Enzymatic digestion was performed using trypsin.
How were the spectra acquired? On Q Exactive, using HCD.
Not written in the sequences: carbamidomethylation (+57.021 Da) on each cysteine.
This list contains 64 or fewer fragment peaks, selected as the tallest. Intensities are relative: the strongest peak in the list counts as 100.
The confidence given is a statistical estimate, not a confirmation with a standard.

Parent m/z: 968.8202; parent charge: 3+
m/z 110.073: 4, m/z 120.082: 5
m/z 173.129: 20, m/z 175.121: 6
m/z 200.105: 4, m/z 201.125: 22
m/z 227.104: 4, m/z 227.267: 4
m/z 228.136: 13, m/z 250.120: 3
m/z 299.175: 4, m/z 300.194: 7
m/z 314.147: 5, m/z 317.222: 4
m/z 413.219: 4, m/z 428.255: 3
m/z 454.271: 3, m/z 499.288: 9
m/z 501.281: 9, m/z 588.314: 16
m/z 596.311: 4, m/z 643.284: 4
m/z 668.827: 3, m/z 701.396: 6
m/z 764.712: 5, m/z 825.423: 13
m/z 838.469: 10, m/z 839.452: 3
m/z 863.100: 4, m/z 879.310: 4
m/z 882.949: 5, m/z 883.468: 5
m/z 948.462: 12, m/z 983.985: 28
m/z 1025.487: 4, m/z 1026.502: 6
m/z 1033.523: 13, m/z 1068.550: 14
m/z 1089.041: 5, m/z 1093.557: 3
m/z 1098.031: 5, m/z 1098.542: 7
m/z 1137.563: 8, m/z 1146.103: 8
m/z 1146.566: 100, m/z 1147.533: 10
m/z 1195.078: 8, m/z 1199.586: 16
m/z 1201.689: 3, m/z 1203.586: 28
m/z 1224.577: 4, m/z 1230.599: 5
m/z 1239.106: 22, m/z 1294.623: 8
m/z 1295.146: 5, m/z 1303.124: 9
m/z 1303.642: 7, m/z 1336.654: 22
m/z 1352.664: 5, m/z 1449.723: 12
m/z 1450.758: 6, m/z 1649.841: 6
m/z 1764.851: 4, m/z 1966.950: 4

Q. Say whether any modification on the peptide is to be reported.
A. Yes. To report: deamidation on Q19.

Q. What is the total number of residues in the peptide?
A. The peptide has 26 residues.

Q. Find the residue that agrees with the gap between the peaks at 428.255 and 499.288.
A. The distance between the peaks is 71.033, which fits the residue mass of alanine (A), 71.037.

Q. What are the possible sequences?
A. SLVQANPEVAMDSIIHMTQ(+0.98)HISPTQR
Confidence in the match: 95%

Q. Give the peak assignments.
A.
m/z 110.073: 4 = H immonium, m/z 120.082: 5 = ?
m/z 173.129: 20 = a2, m/z 175.121: 6 = y1
m/z 200.105: 4 = QA internal, m/z 201.125: 22 = b2
m/z 227.104: 4 = PE internal, m/z 227.267: 4 = ?
m/z 228.136: 13 = VQ internal, m/z 250.120: 3 = ?
m/z 299.175: 4 = VQA internal, m/z 300.194: 7 = b3
m/z 314.147: 5 = QAN internal, m/z 317.222: 4 = ?
m/z 413.219: 4 = VQAN internal, m/z 428.255: 3 = b4
m/z 454.271: 3 = ?, m/z 499.288: 9 = b5
m/z 501.281: 9 = y4, m/z 588.314: 16 = y5
m/z 596.311: 4 = b6-NH3, m/z 643.284: 4 = ?
m/z 668.827: 3 = y11²⁺, m/z 701.396: 6 = y6
m/z 764.712: 5 = ?, m/z 825.423: 13 = y14²⁺
m/z 838.469: 10 = y7, m/z 839.452: 3 = ?
m/z 863.100: 4 = ?, m/z 879.310: 4 = ?
m/z 882.949: 5 = y15²⁺, m/z 883.468: 5 = ?
m/z 948.462: 12 = y16²⁺, m/z 983.985: 28 = y17²⁺
m/z 1025.487: 4 = b19-NH3²⁺, m/z 1026.502: 6 = ?
m/z 1033.523: 13 = y18²⁺, m/z 1068.550: 14 = y9
m/z 1089.041: 5 = y19-H2O²⁺, m/z 1093.557: 3 = ?
m/z 1098.031: 5 = y19²⁺, m/z 1098.542: 7 = y19²⁺ 13C
m/z 1137.563: 8 = y20-H2O²⁺, m/z 1146.103: 8 = ?
m/z 1146.566: 100 = y20²⁺, m/z 1147.533: 10 = ?
m/z 1195.078: 8 = y21-NH3²⁺, m/z 1199.586: 16 = y10
m/z 1201.689: 3 = ?, m/z 1203.586: 28 = y21²⁺
m/z 1224.577: 4 = ?, m/z 1230.599: 5 = y22-NH3²⁺
m/z 1239.106: 22 = y22²⁺, m/z 1294.623: 8 = y23-NH3²⁺
m/z 1295.146: 5 = ?, m/z 1303.124: 9 = y23²⁺
m/z 1303.642: 7 = ?, m/z 1336.654: 22 = y11
m/z 1352.664: 5 = y24²⁺, m/z 1449.723: 12 = y12
m/z 1450.758: 6 = ?, m/z 1649.841: 6 = y14
m/z 1764.851: 4 = y15, m/z 1966.950: 4 = y17

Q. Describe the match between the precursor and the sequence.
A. Error +4.1 ppm vs. calculated m/z 968.8163.

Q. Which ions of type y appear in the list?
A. y1, y4, y5, y6, y7, y9, y10, y11, y12, y14, y15, y16, y17, y18, y19, y20, y21, y22, y23 and y24.